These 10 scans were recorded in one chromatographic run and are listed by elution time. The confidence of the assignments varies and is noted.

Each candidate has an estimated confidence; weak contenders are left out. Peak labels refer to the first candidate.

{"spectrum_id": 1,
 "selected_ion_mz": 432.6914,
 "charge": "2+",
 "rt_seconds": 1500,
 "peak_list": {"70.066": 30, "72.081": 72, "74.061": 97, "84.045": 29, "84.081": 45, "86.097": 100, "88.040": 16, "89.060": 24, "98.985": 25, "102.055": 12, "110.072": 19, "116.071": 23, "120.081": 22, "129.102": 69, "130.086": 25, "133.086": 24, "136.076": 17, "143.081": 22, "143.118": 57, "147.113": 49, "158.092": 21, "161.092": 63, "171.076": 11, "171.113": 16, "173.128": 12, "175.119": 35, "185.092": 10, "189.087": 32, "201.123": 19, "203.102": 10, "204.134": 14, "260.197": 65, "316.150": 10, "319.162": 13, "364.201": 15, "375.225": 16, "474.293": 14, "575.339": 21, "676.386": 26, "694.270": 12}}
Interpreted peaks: -
Proposed sequence: no reliable match

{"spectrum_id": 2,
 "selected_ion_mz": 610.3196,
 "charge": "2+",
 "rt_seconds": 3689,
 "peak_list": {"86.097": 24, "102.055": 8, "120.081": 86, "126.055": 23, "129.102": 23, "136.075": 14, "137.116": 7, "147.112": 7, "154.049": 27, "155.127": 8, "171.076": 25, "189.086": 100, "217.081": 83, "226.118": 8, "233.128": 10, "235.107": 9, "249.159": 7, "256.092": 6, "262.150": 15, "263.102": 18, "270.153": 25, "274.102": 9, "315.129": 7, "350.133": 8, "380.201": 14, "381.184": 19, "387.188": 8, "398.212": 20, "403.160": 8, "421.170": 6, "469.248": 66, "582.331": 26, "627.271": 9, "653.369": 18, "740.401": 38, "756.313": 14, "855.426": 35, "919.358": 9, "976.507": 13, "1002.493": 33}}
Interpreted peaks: [(147.112, "y1"), (976.507, "y10"), (129.102, "y1-H2O"), (226.118, "b2-H2O"), (86.097, "immonium L/I"), (102.055, "immonium E"), (120.081, "immonium F")]
Proposed sequence: DKGGPEFASALK
Conf.: 60%

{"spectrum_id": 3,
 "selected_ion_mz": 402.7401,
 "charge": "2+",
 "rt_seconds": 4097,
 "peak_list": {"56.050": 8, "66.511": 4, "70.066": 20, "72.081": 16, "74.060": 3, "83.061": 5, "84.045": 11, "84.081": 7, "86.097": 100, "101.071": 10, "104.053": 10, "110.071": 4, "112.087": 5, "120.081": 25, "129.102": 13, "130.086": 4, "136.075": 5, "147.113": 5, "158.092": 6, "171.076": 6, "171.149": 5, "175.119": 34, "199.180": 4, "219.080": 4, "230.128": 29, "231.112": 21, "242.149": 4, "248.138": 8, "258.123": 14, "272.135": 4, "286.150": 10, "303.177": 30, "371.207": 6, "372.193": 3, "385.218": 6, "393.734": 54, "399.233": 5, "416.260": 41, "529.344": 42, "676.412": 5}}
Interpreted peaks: -
Proposed sequence: not identified

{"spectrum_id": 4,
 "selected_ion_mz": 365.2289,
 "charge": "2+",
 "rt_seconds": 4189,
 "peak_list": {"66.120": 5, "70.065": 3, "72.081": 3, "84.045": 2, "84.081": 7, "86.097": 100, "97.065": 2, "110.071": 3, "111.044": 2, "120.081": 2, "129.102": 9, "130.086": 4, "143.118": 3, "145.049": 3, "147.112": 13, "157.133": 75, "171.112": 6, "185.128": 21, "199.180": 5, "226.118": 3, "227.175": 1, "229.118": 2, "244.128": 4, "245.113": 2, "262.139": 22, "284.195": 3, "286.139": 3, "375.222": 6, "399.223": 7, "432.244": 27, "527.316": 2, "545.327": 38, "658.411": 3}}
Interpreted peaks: [(147.112, "y1"), (262.139, "y2"), (375.222, "y3"), (432.244, "y4"), (545.327, "y5"), (658.411, "y6"), (185.128, "b2"), (129.102, "y1-H2O"), (130.086, "y1-NH3"), (244.128, "y2-H2O"), (245.113, "y2-NH3"), (527.316, "y5-H2O"), (157.133, "a2"), (143.118, "LG-CO internal"), (171.112, "LG internal"), (199.180, "LL-CO internal"), (227.175, "LL internal"), (229.118, "LD internal"), (284.195, "LLG internal"), (286.139, "GLD internal"), (399.223, "LGLD internal"), (84.081, "immonium K-NH3"), (86.097, "immonium L/I")]
Proposed sequence: ALLGLDK
Conf.: 95%
Chemical formula: C33H60N8O10
Explained intensity: 93%
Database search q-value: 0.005
Protein's organism: Mus musculus

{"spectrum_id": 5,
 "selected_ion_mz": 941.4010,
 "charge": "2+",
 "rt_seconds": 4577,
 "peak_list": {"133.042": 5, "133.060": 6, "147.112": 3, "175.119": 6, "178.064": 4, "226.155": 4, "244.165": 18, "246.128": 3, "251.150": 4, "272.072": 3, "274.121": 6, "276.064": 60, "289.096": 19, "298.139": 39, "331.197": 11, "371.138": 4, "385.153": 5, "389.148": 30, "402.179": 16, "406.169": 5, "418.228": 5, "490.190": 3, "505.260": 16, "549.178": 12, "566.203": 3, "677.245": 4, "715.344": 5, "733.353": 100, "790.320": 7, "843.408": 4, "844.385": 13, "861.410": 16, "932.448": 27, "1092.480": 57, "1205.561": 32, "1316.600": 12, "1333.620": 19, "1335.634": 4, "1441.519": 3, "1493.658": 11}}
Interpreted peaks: [(147.112, "y1"), (244.165, "y2"), (331.197, "y3"), (418.228, "y4"), (505.260, "y5"), (733.353, "y7"), (861.410, "y8"), (932.448, "y9"), (1092.480, "y10"), (1205.561, "y11"), (1333.620, "y12"), (1493.658, "y13"), (276.064, "b2"), (389.148, "b3"), (549.178, "b4"), (790.320, "b6"), (226.155, "y2-H2O"), (715.344, "y7-H2O"), (843.408, "y8-H2O"), (844.385, "y8-NH3"), (1316.600, "y12-NH3"), (371.138, "b3-H2O"), (246.128, "C(cam)L-CO internal"), (274.121, "C(cam)L internal"), (289.096, "C(cam)Q internal"), (402.179, "LC(cam)Q internal"), (133.042, "immonium C(cam)")]
Proposed sequence: DC(cam)LC(cam)QLC(cam)AQPMSSSPK
Conf.: 99%
Chemical formula: C74H124N22O27S4
Explained intensity: 85%
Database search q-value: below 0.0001

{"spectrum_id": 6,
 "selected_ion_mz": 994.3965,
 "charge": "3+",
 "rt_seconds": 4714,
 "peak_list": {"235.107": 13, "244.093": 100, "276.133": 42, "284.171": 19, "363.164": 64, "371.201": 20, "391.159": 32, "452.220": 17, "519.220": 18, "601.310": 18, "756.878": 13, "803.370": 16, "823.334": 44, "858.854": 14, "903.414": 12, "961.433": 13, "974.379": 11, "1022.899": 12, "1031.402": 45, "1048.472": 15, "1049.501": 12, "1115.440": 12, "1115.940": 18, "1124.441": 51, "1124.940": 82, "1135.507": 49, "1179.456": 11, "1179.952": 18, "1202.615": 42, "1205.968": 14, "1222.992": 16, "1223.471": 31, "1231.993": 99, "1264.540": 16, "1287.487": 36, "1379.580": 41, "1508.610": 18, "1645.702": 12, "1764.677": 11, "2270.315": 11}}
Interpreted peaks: [(284.171, "y2"), (371.201, "y3"), (601.310, "y5"), (803.370, "y7"), (961.433, "y9"), (1048.472, "y10"), (1135.507, "y11"), (1264.540, "y12"), (1379.580, "y13"), (1508.610, "y14"), (1645.702, "y15"), (823.334, "y15++"), (858.854, "y16++"), (1031.402, "y19++"), (1124.441, "y20++"), (1231.993, "y22++"), (244.093, "b3"), (391.159, "b4"), (519.220, "b5"), (1022.899, "y19-NH3++"), (1115.440, "y20-H2O++"), (1115.940, "y20-NH3++"), (1179.456, "y21-H2O++"), (1179.952, "y21-NH3++"), (1222.992, "y22-H2O++"), (1223.471, "y22-NH3++"), (1287.487, "y23-NH3++"), (363.164, "a4"), (276.133, "FQ internal"), (1124.940, "y20++ isotope")]
Proposed sequence: AGDFQSQWDDDAHEDESSSASDVMSHK
Conf.: 99%
Chemical formula: C121H173N35O52S
Explained intensity: 86%
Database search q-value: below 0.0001
Protein's organism: Mus musculus

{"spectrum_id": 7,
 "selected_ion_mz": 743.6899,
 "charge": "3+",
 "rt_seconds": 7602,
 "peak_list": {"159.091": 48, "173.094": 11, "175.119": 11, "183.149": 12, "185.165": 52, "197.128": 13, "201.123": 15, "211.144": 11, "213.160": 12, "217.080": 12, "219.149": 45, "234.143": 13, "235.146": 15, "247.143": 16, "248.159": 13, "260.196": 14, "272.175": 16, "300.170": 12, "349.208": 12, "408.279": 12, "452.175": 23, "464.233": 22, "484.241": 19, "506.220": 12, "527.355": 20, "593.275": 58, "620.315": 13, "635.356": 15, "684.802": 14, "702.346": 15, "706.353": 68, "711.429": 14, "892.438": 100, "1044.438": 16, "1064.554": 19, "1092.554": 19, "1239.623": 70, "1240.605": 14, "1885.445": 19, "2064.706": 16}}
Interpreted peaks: [(248.159, "y2"), (349.208, "y3"), (464.233, "y4"), (593.275, "y5"), (706.353, "y6"), (892.438, "y7"), (1092.554, "y9"), (452.175, "b4"), (159.091, "immonium W")]
Proposed sequence: SSNYVLTDEQSLWIEDTTK
Conf.: 90%
Chemical formula: C97H149N23O37
Explained intensity: 39%
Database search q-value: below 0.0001
Protein's organism: Mus musculus

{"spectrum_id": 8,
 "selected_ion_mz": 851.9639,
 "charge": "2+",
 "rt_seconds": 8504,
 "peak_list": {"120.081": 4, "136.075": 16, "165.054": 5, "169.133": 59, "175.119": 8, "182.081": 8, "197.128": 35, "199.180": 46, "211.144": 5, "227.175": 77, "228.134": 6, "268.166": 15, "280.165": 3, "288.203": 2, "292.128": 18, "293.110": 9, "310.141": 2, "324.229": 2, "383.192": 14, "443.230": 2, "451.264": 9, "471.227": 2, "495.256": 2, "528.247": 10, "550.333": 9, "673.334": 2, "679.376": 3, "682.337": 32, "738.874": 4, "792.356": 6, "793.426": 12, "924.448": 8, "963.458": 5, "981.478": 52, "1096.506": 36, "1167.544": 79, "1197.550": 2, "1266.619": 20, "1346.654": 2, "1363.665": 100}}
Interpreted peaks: [(175.119, "y1"), (288.203, "y2"), (451.264, "y3"), (550.333, "y4"), (679.376, "y5"), (793.426, "y6"), (981.478, "y8"), (1096.506, "y9"), (1167.544, "y10"), (1266.619, "y11"), (1363.665, "y12"), (682.337, "y12++"), (738.874, "y13++"), (227.175, "b2"), (673.334, "y12-H2O++"), (199.180, "a2"), (169.133, "PV-CO internal"), (197.128, "PV internal"), (211.144, "IP internal"), (268.166, "PVA internal"), (324.229, "LIP internal"), (383.192, "PVAD internal"), (136.075, "immonium Y")]
Proposed sequence: LLIPVADGMNEVYLR
Conf.: 99%
Chemical formula: C77H127N19O22S
Explained intensity: 87%
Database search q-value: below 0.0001
Protein's organism: Mus musculus

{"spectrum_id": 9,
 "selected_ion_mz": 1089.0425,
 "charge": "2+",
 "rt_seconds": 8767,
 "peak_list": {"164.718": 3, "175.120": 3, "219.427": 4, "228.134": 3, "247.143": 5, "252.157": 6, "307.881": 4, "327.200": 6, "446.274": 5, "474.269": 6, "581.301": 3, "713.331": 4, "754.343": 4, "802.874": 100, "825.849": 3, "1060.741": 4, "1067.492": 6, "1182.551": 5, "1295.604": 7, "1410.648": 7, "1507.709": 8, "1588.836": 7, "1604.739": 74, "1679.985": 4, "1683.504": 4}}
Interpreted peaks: [(175.120, "y1"), (581.301, "y5"), (1067.492, "y9"), (1295.604, "y11"), (1410.648, "y12"), (1507.709, "y13"), (754.343, "y13++"), (1604.739, "y14"), (802.874, "y14++"), (247.143, "b2"), (228.134, "GGL internal"), (327.200, "VGGL internal")]
Proposed sequence: VFVGGLPPDIDEDEITASFR
Conf.: 90%
Chemical formula: C98H149N23O33
Explained intensity: 79%
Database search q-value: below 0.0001

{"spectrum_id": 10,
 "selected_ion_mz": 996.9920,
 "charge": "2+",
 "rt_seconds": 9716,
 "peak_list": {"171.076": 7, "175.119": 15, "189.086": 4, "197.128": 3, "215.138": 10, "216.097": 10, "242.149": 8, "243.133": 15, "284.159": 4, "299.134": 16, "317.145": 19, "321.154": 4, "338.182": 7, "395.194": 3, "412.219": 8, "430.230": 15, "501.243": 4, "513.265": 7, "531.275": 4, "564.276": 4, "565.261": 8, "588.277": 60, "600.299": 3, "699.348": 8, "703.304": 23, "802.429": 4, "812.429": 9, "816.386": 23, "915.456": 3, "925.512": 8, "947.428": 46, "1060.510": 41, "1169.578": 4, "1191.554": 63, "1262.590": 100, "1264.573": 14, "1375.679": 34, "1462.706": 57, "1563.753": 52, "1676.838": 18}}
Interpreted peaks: [(175.119, "y1"), (338.182, "y2"), (501.243, "y3"), (588.277, "y4"), (703.304, "y5"), (816.386, "y6"), (947.428, "y7"), (1060.510, "y8"), (1191.554, "y9"), (1262.590, "y10"), (1375.679, "y11"), (1462.706, "y12"), (1563.753, "y13"), (1676.838, "y14"), (189.086, "b2"), (317.145, "b3"), (430.230, "b4"), (531.275, "b5"), (802.429, "b8"), (321.154, "y2-NH3"), (171.076, "b2-H2O"), (299.134, "b3-H2O"), (412.219, "b4-H2O"), (513.265, "b5-H2O"), (600.299, "b6-H2O"), (915.456, "b9-H2O"), (197.128, "LT-H2O internal"), (215.138, "LT internal"), (216.097, "SQ internal"), (242.149, "QL internal")]
Proposed sequence: TSQLTSLAMLMLDSYYR
Conf.: 99%
Chemical formula: C87H141N21O28S2
Explained intensity: 90%
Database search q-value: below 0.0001
Protein's organism: Mus musculus

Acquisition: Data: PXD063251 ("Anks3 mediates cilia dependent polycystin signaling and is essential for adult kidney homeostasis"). The specimen is from Mus musculus. The study asks how Anks3 mediates cilia-dependent polycystin signaling in the kidney. Anks3 was immunoprecipitated from primary kidney cell cultures of an inducible Pkd1 conditional mouse line, with (Pkd1 knockout) or without (wild type) in vitro doxycycline induction, three mice each. The Anks3 interactors and phosphorylation changes were compared by label-free proteomics. Anti-Anks3 immunoprecipitation with Protein G magnetic beads; SDS-PAGE, 75 kDa band excised, in-gel reduction, alkylation and trypsin digestion; nanoACQUITY C18 nanoLC, Orbitrap HCD MS/MS, label-free quantitation, triplicate injections. Sample conditions: strain: Pkd1 flox/flox; Pax8rtTA; TetOCre; material: primary kidney cell culture; extract: anti-Anks3 immunoprecipitate, 75 kDa gel band. Cleaved with trypsin. MS instrument: Q Exactive Plus.